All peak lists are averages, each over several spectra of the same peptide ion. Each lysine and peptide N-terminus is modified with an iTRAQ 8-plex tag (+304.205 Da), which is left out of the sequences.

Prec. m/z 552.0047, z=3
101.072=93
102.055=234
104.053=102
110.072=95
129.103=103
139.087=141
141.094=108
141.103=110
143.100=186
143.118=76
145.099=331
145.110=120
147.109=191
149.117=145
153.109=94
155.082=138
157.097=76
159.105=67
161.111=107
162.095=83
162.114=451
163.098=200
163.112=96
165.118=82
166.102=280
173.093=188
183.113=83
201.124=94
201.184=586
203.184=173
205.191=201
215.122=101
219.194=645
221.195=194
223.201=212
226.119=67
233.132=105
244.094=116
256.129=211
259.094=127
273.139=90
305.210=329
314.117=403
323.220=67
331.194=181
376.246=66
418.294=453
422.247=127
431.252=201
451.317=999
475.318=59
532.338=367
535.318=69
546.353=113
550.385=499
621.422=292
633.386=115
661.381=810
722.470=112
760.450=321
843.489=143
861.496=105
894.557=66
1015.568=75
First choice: INEVTATAVK (0.99)
Formula: C59[13C]14H128N18[15N]2O22
Calculated monoisotopic mass: 1652.9922 Da
Share of listed intensity explained: 38%
Protein match: Glucans biosynthesis protein G (mdoG, P33136)
Species: Escherichia coli
Residues whose order the peaks leave open: none
Marked peaks:
Imm-E 102.055
intact tag 305.210
b(1) 418.294
y(1) 451.317
b(2) 532.338
y(2) 550.385
y(3) 621.422
a(3) 633.386
b(3) 661.381
y(4) 722.470
b(4) 760.450
b(5)-H2O 843.489
b(5) 861.496
y(6) 894.557
b(7)-H2O 1015.568

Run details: Organism of origin: Escherichia coli. Ion dissociation was performed by HCD.